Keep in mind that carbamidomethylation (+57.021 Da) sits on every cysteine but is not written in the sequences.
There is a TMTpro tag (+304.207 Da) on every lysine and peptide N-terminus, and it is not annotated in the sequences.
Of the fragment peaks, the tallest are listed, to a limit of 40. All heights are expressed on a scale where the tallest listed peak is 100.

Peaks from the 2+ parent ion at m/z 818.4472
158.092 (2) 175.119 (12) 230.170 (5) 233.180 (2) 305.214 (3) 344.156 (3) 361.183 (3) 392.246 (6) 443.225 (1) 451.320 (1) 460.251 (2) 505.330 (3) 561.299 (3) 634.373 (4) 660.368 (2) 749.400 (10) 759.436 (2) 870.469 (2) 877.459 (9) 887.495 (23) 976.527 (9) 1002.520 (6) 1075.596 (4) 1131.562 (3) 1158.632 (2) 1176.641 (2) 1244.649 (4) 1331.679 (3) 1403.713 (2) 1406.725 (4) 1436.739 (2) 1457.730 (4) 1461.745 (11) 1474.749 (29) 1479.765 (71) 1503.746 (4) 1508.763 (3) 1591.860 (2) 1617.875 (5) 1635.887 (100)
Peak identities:
175.119,y1 +R
361.183,y3 +GE
460.251,y4 +V
561.299,y5 +T
660.368,y6 +V
759.436,y7 +V
887.495,y8 +Q
1002.520,y9 +D
1131.562,y10 +E
1244.649,y11 +L
392.246,b1 +S
505.330,b2 +L
634.373,b3 +E
749.400,b4 +D
877.459,b5 +Q
976.527,b6 +V
1075.596,b7 +V
1176.641,b8 +T
158.092,y1-NH3
344.156,y3-NH3
443.225,y4-NH3
870.469,y8-NH3
1158.632,b8-H2O
1635.887,precursor
305.214,cleaved tag
Match: SLEDQVVTVGER, 0.99
Calculated monoisotopic mass: 1634.8800 Da | Precursor error: -0.1 ppm | Matched intensity: 60% | Bonds covered: 10 of 11 | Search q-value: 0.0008 | Source protein: Myosin-binding protein C, cardiac-type-like (LOC103067958, A0A9F2R9T7) | Protein positions: 467-478 | Protein's organism: Python bivittatus | Neutral mass: 1634.880 Da | Specificity: one end was not made by the enzyme | Residues the ladder does not order: G10-E11

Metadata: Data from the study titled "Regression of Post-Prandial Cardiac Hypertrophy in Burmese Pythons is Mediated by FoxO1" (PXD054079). The sample analysed here came from Python bivittatus. Conditions of this sample: material: heart ventricle tissue; mixed: pooled feeding timepoints (TMT multiplex). Peptides were generated by digestion with trypsin. Source instrument: Q Exactive HF-X. Fragment peaks have been charge-reduced to 1+ wherever their charge could be determined.